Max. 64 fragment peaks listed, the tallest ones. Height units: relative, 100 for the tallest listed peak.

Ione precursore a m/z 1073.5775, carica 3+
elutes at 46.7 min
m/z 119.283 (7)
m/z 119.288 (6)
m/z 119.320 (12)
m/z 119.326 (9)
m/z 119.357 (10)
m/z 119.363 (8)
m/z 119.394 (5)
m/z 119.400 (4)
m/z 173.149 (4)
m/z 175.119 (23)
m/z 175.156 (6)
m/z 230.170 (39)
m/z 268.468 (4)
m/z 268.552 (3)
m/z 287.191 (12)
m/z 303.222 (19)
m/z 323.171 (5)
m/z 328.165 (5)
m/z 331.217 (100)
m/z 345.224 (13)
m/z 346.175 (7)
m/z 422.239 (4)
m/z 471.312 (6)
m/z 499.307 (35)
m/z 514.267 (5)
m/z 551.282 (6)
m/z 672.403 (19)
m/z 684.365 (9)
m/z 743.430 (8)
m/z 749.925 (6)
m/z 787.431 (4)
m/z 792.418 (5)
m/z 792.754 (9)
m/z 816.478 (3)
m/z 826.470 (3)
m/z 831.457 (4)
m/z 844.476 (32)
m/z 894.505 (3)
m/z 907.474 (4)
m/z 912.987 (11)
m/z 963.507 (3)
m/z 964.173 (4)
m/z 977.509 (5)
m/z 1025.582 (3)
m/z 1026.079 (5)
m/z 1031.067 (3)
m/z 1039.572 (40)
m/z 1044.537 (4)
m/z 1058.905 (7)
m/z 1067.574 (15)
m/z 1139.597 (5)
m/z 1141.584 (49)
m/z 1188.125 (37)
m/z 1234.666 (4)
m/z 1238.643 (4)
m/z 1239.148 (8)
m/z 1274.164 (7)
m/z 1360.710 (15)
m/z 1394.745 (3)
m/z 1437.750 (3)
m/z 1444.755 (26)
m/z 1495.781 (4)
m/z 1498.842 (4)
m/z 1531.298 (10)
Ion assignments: 175.119: y1, 230.170: whole tag, 303.222: a1, 323.171: internal-PPQ, 328.165: internal-PFT-H2O, 331.217: b1, 345.224: y3, 346.175: internal-PFT, 422.239: internal-PPQV, 471.312: a3, 499.307: b3, 514.267: internal-PAPFT, 551.282: internal-PPQVE, 672.403: y6, 743.430: b5, 749.925: y12(2+), 787.431: y7, 816.478: a6, 826.470: b6-H2O, 831.457: y13(2+), 844.476: b6, 907.474: y22(3+), 912.987: y14(2+), 963.507: y24(3+), 977.509: y15(2+), 1031.067: b14-NH3(2+), 1039.572: b14(2+), 1044.537: y10, 1067.574: parent-H2O(3+), 1139.597: y18(2+), 1141.584: y11, 1188.125: y19(2+), 1238.643: y20(2+), 1239.148: y20(2+) 13C, 1274.164: b19(2+), 1360.710: y22(2+), 1394.745: b11, 1437.750: b22(2+), 1444.755: y24(2+), 1498.842: y12
What it could be:
1. (+229.16)-TPAPFTPPQVEYYK(+229.16)PGAEDVVEAVR: 0.99
Precursor mass error: +1.3 ppm
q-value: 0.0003
Termini: one end was not made by the enzyme
Order not shown by the fragments: P2-A3, P4-F5, P8-V10, G16-E18, V20-E22, A23-V24

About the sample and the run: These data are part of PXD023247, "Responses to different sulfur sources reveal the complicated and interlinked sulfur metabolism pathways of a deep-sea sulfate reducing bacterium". Organism: Oceanidesulfovibrio marinus. Conditions of this sample: run type: fraction series; strain: CS1; material: cells. Digestion: trypsin. Measured on Q Exactive Plus (HCD).